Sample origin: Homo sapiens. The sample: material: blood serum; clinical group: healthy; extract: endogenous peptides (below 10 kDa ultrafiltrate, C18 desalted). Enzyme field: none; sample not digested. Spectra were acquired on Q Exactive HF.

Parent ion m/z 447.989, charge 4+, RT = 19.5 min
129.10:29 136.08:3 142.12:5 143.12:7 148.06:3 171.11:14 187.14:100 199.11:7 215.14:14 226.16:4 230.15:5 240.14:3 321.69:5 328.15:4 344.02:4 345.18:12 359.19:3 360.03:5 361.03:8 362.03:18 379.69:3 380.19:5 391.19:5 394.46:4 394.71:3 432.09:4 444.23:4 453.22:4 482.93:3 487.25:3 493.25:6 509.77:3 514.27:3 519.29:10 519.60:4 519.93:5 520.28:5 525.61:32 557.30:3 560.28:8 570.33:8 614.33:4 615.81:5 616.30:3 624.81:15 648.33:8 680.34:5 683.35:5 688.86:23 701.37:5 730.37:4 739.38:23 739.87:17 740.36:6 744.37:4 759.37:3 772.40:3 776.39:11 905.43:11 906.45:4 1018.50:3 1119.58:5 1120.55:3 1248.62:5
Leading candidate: TLPTKETIEQEKRSE
Conf.: confident
Molecular formula: C75H129N21O29
Explained intensity: 64%
Backbone bonds with an ion: 12 of 14
Protein: Thymosin beta-10 (TMSB10, P63313)
Taxon: Homo sapiens
Residues whose order the peaks leave open: T1-L2, R13-S14
Fragment ions: y1 at 148.06, int PT-CO at 171.11, a2 at 187.14, int PT at 199.11, b2 at 215.14, int TK at 230.15, int TKE at 359.19, y6-H2O++ at 379.69, y6-NH3++ at 380.19, y3 at 391.19, y13++++ at 394.46, y13++++ isotope at 394.71, y7++ at 453.22, y12+++ at 493.25, y8++ at 509.77, y4 at 519.29, y13+++ at 525.61, int PTKET at 557.30, y9++ at 560.28, y10-H2O++ at 615.81, y10-NH3++ at 616.30, y10++ at 624.81, y5 at 648.33, y11-NH3++ at 680.34, y11++ at 688.86, y12-H2O++ at 730.37, y12++ at 739.38, y6-NH3 at 759.37, y6 at 776.39, y7 at 905.43, y8 at 1018.50, y9 at 1119.58, y10 at 1248.62